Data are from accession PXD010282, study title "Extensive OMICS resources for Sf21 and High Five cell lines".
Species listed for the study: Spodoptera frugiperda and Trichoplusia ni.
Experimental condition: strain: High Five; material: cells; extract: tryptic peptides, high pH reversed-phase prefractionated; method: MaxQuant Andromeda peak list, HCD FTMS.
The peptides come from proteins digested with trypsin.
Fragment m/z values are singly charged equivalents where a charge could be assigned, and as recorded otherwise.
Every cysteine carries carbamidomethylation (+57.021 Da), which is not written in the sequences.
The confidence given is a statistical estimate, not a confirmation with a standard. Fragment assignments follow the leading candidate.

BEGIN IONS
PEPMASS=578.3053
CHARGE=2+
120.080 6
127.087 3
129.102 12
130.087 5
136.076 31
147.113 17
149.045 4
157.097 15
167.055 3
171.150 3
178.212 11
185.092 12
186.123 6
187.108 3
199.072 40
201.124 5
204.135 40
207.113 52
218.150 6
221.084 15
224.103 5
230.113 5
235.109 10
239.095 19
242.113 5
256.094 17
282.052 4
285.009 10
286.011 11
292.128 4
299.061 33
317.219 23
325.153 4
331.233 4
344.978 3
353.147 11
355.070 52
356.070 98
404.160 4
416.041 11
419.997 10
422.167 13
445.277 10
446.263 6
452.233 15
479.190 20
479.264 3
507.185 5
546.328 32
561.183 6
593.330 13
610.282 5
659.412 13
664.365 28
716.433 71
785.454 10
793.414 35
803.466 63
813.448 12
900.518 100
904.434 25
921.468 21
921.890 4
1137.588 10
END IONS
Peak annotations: 900.518 y9+, 716.433 y7+, 803.466 y8+, 199.072 b2+, 204.135 y2+, 546.328 y5+, 317.219 y3+, 479.190 b6-H2O+, 147.113 y1+, 256.094 b3+, 157.097 int PS-CO, 422.167 b5-H2O+, 659.412 y6+, 129.102 y1-H2O+, 185.092 int PS, 353.147 b4+, 445.277 y4+, 785.454 y8-H2O+, 186.123 y2-H2O+, 230.113 int TQ, 224.103 int GPS-H2O, 242.113 int GPS, 610.282 b7+, 130.087 y1-NH3+, 325.153 a4+, 187.108 y2-NH3+
Interpretation: TN[-17.0265]GPSGLTQLGK, likely